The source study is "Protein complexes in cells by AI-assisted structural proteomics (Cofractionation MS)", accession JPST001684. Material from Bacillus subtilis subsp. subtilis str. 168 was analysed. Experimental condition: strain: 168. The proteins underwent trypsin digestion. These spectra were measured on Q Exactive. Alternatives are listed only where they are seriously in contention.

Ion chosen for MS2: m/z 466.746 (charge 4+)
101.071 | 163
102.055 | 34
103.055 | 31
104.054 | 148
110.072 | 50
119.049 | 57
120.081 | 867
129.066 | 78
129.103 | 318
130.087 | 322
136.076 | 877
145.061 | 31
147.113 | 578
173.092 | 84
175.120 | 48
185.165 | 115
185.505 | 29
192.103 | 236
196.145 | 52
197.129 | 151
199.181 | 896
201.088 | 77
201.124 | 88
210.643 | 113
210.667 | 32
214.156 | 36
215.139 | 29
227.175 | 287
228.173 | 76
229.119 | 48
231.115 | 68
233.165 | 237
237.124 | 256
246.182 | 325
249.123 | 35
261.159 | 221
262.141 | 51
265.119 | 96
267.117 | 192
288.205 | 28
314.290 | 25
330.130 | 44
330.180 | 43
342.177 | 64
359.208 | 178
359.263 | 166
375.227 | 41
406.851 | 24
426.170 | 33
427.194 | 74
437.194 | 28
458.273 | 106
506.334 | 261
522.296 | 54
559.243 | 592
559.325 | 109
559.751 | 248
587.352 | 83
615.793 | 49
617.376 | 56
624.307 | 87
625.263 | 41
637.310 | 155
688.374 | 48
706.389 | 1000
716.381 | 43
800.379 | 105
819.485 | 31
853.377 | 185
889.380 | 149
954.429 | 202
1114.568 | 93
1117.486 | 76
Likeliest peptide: YTTDRHDLDLQFLVK
Conf.: 0.99
Lower-ranked matches: nothing close
Mods: none | Monoisotopic mass: 1862.9527 Da | Share of listed intensity explained: 44% | Bonds covered: 8 of 14 | Neutral mass: 1862.955 Da
Identified fragments: Imm-Y (136.076); Imm-F (120.081); b9^2 (559.243); y1 (147.113); y2 (246.182); y1-NH3 (130.087); y1-H2O (129.103); y4 (506.334); a2 (237.124); y3 (359.263); Imm-Q (101.071); b7 (889.380); b2 (265.119); y2-H2O (228.173); b9 (1117.486); y5-NH3 (617.376); Imm-H (110.072); b10^2 (615.793)